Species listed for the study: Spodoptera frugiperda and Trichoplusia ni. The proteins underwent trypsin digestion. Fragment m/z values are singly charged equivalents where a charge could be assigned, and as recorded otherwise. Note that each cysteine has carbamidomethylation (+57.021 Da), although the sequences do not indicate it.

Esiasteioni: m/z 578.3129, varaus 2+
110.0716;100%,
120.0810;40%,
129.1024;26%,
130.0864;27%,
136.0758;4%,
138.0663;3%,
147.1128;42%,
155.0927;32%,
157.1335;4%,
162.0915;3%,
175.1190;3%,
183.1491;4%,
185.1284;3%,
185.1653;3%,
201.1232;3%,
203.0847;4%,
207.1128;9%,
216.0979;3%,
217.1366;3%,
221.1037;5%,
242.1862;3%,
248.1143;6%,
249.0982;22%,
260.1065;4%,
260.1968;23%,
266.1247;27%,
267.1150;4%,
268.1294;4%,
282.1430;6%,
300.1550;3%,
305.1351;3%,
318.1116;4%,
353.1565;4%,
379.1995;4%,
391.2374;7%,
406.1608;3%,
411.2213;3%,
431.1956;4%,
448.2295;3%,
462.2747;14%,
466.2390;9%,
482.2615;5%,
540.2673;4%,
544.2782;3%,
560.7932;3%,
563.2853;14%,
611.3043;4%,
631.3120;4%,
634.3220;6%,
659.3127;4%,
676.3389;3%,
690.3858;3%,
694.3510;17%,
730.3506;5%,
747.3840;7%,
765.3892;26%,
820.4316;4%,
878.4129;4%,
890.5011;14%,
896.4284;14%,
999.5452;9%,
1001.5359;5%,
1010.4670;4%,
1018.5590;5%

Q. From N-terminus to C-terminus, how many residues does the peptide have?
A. Its length is 10 residues.

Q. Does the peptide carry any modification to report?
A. No, there is none to report.

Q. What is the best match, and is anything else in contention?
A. HQSLLDAMIK
Match probability: 99%

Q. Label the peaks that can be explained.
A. 147.11 is y1 | 260.20 is y2 | 391.24 is y3 | 462.27 is y4 | 690.39 is y6 | 890.50 is y8 | 1018.56 is y9 | 266.12 is b2 | 353.16 is b3 | 466.24 is b4 | 694.35 is b6 | 765.39 is b7 | 896.43 is b8 | 129.10 is y1-H2O | 130.09 is y1-NH3 | 242.19 is y2-H2O | 1001.54 is y9-NH3 | 248.11 is b2-H2O | 249.10 is b2-NH3 | 448.23 is b4-H2O | 676.34 is b6-H2O | 747.38 is b7-H2O | 878.41 is b8-H2O | 201.12 is SL internal | 203.08 is AM internal | 216.10 is QS internal | 300.16 is LDA internal | 318.11 is DAM internal | 431.20 is LDAM internal | 110.07 is H immonium

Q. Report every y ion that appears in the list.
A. y1, y2, y3, y4, y6, y8 and y9.

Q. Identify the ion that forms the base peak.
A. Assignment for m/z 110.0716: H immonium, i.e. the immonium ion of histidine.

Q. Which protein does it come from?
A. Protein argonaute-2 isoform X1 (LOC118265413, A0A9R0F667, Spodoptera frugiperda), residues 499 to 508 (other genes whose proteins hold it: 2).